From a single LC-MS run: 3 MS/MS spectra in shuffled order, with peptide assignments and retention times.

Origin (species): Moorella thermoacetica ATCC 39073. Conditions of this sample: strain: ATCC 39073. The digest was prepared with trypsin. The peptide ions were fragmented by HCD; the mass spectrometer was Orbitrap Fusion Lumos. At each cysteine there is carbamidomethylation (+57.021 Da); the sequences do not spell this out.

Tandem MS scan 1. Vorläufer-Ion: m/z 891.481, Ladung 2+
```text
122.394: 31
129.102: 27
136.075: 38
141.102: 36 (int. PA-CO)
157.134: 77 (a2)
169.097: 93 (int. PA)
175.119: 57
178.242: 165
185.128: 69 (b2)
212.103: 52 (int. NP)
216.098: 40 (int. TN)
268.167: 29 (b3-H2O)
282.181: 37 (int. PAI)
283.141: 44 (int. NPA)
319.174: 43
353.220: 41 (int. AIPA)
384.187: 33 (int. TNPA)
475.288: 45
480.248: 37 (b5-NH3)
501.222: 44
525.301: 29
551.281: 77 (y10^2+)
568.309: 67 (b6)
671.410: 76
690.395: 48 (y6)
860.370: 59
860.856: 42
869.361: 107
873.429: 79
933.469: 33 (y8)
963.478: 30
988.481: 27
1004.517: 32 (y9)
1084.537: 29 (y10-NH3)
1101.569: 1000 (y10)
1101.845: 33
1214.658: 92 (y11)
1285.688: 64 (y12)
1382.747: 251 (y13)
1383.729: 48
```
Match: AITNPAIPANEGTFRPL (99%)
Eluted at 75.1 min

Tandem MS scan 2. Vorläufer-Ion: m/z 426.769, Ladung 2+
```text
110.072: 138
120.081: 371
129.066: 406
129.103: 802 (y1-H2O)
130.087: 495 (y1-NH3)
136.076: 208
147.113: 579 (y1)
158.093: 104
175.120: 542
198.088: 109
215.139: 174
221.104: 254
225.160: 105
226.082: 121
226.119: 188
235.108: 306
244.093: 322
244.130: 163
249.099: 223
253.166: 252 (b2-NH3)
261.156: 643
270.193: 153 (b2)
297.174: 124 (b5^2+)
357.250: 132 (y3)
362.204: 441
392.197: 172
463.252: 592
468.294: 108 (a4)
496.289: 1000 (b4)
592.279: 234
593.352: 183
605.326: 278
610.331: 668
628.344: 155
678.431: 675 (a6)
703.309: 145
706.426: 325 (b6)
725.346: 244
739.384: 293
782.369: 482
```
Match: IRPEPLK (90%)
Eluted at 12.3 min

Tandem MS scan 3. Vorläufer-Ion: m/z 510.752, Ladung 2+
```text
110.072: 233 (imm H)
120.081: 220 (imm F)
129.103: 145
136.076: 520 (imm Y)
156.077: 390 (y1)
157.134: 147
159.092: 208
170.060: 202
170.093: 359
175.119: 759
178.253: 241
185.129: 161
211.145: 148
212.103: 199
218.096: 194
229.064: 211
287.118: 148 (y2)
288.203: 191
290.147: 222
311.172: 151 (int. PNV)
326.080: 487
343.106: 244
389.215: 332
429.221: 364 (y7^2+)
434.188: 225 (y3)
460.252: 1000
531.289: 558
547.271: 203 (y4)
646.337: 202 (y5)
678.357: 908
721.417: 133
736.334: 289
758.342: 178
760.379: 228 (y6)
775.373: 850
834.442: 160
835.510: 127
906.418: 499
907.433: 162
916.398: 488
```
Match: YPNVIFMH (99%)
Eluted at 73.0 min